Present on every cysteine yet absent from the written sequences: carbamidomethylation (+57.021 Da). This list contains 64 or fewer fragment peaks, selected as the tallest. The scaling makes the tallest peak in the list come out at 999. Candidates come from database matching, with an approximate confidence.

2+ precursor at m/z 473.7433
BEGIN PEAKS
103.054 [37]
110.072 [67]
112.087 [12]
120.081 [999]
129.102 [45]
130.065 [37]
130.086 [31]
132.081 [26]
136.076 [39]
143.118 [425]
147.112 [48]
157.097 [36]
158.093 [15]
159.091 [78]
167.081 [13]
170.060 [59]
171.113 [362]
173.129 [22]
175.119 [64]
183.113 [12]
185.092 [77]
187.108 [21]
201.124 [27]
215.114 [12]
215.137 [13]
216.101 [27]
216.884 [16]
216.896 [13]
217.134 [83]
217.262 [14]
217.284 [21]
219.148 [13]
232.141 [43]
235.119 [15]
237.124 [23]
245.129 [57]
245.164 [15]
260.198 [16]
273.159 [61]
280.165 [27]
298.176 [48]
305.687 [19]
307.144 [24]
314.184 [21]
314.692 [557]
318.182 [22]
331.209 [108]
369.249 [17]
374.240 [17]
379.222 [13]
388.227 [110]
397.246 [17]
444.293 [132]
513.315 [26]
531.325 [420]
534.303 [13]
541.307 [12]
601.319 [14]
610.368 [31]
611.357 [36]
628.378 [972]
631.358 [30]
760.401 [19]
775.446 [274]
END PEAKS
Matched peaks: 147.112 (y1 +K); 260.198 (y2 +L); 374.240 (y3 +N); 631.358 (y5 +AW); 760.401 (y6 +E); 129.102 (y1-H2O); 130.086 (y1-NH3); 159.091 (imm. W)
Top candidate: WEAWNLK
ID confidence: 90%
Close rivals: none close
PTMs: none
Formula: C46H63N11O11
Cleavages seen: 5 of 6
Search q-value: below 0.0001
Taxon: Homo sapiens

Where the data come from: The material is from Homo sapiens. Recorded for this sample: material: brain tissue; clinical group: idiopathic Parkinson's disease. Proteolytic enzyme: trypsin. Instrument = Q Exactive HF; fragmentation = HCD.